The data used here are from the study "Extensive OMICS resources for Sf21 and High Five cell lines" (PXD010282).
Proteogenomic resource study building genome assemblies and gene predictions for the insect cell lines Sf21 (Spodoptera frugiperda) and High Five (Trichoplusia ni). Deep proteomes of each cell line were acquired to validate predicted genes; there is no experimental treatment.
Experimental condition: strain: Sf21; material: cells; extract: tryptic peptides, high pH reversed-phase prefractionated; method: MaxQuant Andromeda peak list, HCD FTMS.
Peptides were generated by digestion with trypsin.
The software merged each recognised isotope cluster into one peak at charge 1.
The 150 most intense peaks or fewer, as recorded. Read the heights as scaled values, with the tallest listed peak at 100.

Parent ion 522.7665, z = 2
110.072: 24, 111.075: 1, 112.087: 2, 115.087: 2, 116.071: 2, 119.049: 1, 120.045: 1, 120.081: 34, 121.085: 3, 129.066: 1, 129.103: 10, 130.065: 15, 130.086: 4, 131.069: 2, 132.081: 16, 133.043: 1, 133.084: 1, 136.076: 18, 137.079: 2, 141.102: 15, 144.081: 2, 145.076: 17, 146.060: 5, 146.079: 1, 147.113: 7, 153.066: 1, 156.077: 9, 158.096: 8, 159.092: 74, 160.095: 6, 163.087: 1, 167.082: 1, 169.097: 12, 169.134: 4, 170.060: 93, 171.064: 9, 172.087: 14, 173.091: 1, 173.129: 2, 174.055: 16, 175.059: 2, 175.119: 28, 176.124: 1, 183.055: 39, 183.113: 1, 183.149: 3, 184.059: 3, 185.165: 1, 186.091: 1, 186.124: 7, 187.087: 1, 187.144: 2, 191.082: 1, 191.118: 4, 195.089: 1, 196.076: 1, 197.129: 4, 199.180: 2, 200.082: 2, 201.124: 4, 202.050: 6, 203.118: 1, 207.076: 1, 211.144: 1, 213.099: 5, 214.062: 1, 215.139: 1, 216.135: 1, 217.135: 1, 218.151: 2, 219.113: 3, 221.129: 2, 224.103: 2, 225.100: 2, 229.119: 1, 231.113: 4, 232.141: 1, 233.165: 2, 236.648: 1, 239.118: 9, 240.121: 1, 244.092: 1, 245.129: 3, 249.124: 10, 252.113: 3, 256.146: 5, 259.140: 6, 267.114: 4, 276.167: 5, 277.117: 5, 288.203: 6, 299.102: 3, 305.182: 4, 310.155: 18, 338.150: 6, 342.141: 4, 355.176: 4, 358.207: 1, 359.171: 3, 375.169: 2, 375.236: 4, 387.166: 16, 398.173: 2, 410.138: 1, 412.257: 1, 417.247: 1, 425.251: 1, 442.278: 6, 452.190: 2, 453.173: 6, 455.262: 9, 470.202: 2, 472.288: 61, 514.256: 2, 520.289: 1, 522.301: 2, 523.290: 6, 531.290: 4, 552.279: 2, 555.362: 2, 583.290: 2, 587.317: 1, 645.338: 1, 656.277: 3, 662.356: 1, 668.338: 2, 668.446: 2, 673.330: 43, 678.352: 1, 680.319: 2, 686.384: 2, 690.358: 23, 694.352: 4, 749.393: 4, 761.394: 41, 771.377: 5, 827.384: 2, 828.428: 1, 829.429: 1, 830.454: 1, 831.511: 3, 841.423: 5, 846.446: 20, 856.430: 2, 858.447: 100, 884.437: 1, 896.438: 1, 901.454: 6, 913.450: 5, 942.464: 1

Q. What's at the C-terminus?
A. R, that is, arginine.

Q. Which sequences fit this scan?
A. WPAW[+31.9898]PVTR (90%)

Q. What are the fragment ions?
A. 112.09 (imm R-NH3), 141.10 (internal PA-CO), 159.09 (imm W), 160.10 (imm W 13C), 169.10 (internal PA), 169.13 (internal PV-CO), 173.13 (internal VT-CO), 175.12 (y1), 176.12 (y1 13C), 183.11 (internal VT-H2O), 197.13 (internal PV), 201.12 (internal VT), 236.65 (y4++), 256.15 (a2), 259.14 (y2-NH3), 276.17 (y2), 355.18 (b3), 358.21 (y3-NH3), 375.24 (y3), 387.17 (internal PAW[+31.9898]), 455.26 (y4-NH3), 472.29 (y4), 514.26 (precursor-NH3++), 583.29 (internal PAW[+31.9898]PV), 673.33 (y5-NH3), 690.36 (y5), 761.39 (y6), 841.42 (y7-NH3), 858.45 (y7)

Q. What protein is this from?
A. ATP-citrate synthase (LOC118278502, A0A9R0F5G6, Spodoptera frugiperda), residues 993 to 1000 (not unique: other genes encoding it, 2).

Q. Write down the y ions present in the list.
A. y1, y2, y3, y4, y5, y6 and y7.